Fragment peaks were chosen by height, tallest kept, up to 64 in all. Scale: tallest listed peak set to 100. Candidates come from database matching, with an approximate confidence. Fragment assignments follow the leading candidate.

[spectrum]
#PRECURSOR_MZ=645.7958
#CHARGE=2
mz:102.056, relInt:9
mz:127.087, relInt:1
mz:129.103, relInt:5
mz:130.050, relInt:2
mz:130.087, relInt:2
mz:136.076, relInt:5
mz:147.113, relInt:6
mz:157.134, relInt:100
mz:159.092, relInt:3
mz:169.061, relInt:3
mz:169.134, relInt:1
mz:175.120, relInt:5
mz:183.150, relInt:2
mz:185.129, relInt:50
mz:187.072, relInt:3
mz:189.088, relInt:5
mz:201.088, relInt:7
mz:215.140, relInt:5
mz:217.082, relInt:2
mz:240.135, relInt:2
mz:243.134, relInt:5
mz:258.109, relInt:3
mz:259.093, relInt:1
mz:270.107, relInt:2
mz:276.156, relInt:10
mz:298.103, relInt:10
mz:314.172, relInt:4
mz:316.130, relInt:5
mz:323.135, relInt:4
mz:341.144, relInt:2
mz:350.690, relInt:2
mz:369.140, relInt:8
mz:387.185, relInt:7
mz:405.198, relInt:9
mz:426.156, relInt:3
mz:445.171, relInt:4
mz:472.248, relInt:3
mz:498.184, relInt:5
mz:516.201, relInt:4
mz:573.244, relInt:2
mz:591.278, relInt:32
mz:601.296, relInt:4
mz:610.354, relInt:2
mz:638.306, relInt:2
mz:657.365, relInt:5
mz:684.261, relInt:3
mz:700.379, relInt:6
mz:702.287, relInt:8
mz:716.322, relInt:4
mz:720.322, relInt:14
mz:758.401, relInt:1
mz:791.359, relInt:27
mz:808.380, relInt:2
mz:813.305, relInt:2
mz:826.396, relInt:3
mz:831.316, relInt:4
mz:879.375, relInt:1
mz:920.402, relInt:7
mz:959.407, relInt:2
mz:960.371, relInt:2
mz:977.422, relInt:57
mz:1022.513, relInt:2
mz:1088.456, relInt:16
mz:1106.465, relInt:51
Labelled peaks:
- 147.113: y1
- 276.156: y2
- 405.198: y3
- 591.278: y4
- 720.322: y5
- 791.359: y6
- 920.402: y7
- 977.422: y8
- 1106.465: y9
- 185.129: b2
- 314.172: b3
- 129.103: y1-H2O
- 130.087: y1-NH3
- 387.185: y3-H2O
- 959.407: y8-H2O
- 1088.456: y9-H2O
- 157.134: a2
- 169.061: EG-H2O internal
- 187.072: EG internal
- 201.088: EA internal
- 215.140: LE-CO internal
- 243.134: LE internal
- 258.109: GEA internal
- 259.093: EE internal
- 316.130: EW internal
- 445.171: EWE internal
- 102.056: imm(E)
- 159.092: imm(W)
Candidate sequences:
* ALEGEAEWEEK (confident)
Modified residues: none | Elemental formula: C56H83N13O22 | Calculated monoisotopic mass: 1289.5776 Da | Error: -0.4 ppm | Explained intensity: 79% | Observed mass: 1289.577 Da | Order not fixed by the main ion series: A1-L2

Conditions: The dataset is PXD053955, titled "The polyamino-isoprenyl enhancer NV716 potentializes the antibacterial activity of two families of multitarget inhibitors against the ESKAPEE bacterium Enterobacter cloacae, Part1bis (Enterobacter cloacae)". Material from Enterobacter cloacae was analysed. Cells treated overnight with probe plus NV716 were bead-lysed, clicked to desthiobiotin-PEG3-azide and enriched on streptavidin. Proteins ran briefly into a NuPAGE gel and were trypsin digested. LC-MS/MS ran on a Q Exactive Plus with HCD, label-free quantification. Recorded for this sample: strain: ATCC 23355; material: cell lysate; extract: streptavidin enrichment of click-labelled proteins. Proteolysis was carried out with trypsin. The mass spectrometer used for acquisition was Q Exactive Plus. Charge deconvolution was applied to those fragments whose charge was readable.